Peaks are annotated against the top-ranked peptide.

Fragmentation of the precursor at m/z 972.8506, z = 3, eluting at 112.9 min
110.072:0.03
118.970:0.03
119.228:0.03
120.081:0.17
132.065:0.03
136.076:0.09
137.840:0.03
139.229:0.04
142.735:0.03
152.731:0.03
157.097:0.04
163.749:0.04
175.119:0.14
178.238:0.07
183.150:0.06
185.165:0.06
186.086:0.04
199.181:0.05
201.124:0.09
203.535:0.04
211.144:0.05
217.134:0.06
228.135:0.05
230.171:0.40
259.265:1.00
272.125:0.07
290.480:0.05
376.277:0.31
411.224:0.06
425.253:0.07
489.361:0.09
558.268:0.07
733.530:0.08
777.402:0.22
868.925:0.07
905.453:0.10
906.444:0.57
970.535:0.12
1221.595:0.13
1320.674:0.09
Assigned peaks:
175.119  y1
970.535  y9
777.402  b5
906.444  b6
1221.595  b9
1320.674  b10
425.253  y4-NH3
120.081  F immonium
230.171  tag ion
Putative peptide: [TMT6plex]-N[Deamidated]FIGDEPFAVLLGDDIVQAETPGLR (75%)
Precursor neutral mass: 2915.530 Da

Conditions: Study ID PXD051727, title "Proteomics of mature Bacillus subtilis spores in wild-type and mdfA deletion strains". organism=Bacillus subtilis PY79. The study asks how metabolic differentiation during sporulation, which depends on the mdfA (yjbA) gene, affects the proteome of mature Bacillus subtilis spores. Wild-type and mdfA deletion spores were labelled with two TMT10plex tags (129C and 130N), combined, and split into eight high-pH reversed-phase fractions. Sample conditions: strain: PY79; material: mature spores; extract: high pH reversed-phase peptide fraction; fraction: 3. The enzyme used for digestion was trypsin. The instrument in this experiment was Orbitrap Fusion.